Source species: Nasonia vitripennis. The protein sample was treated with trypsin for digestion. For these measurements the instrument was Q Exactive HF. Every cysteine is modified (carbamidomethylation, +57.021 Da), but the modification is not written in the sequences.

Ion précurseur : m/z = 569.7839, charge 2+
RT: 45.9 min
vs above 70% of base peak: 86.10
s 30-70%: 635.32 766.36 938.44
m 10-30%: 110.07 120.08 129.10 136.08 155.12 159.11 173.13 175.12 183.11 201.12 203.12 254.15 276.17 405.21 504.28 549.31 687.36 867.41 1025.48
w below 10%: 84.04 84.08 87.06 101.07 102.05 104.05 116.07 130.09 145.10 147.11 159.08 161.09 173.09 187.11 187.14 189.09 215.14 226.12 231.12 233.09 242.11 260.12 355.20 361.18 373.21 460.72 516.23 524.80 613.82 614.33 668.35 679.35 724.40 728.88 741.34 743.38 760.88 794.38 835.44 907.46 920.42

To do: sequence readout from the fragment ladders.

The neutral mass of the precursor (m/z 569.7839, 2+) is 1137.553 Da.

y series (read from the C-terminus; start 19.018, water plus a proton):
y1 175.12: +156.10 = R
y2 276.17: +101.05 = T
y3 405.21: +129.04 = E
y4 504.28: +99.07 = V
y5 635.32: +131.04 = M
y6 766.36: +131.04 = M
y7 867.41: +101.05 = T
y8 938.44: +71.03 = A
y9 1025.48: +87.04 = S
Last y -> MH+ (whole peptide): 113.08 = L/I

Series: b; read from: N-terminus; start: a proton (1.007):
b2 201.12: +200.11 = a mass that would fit L/I + S, or T + V
b4 373.21: +172.09 = a mass that would fit A + T

matched_peptide = LSATMMVETR; calculated_mass = 1137.552 Da. Telling L from I takes more than these masses.

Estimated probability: 99%
Matched peaks: 86.10 [imm. L/I], 635.32 [y5], 766.36 [y6], 938.44 [y8], 867.41 [y7], 173.13 [a2], 201.12 [b2], 183.11 [b2-18], 1025.48 [y9], 504.28 [y4], 175.12 [y1], 276.17 [y2], 254.15 [b3-18], 203.12 [internal MV-28], 405.21 [y3], 231.12 [internal MV], 104.05 [imm. M], 84.04 [imm. E-18], 355.20 [b4-18], 102.05 [imm. E], 242.11 [internal SAT-18], 173.09 [internal AT], 373.21 [b4], 159.08 [internal SA], 460.72 [y8-18^2], 233.09 [internal TM], 260.12 [internal SAT], 145.10 [internal AT-28]